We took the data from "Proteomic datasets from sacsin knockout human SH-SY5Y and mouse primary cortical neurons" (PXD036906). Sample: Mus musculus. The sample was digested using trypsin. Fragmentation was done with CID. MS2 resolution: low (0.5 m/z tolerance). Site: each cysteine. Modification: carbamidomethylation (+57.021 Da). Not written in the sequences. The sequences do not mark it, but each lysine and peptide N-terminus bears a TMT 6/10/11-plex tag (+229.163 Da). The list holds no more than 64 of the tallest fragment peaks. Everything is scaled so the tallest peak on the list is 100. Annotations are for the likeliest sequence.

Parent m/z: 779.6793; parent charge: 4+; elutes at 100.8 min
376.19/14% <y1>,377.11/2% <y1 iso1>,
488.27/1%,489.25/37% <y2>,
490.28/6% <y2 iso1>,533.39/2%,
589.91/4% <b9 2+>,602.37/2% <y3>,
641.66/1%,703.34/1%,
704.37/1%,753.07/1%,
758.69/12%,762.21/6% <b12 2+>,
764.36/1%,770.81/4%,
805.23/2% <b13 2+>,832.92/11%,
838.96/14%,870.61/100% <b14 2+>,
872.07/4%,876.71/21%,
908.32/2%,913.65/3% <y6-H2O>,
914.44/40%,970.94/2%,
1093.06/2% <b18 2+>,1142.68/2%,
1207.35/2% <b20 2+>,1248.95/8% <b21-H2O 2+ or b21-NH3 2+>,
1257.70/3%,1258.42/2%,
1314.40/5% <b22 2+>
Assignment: RGEPPLSVLTQDSMTVEDVETLIK [99%]
Formula: C130[13C]8H233N31[15N]2O45S
Monoisotopic mass: 3114.6888 Da
Error: -0.2 ppm
From protein: H(+)/Cl(-) exchange transporter 4 (Clcn4, Q61418)
Position in protein: 591-614
Neutral mass: 3114.688 Da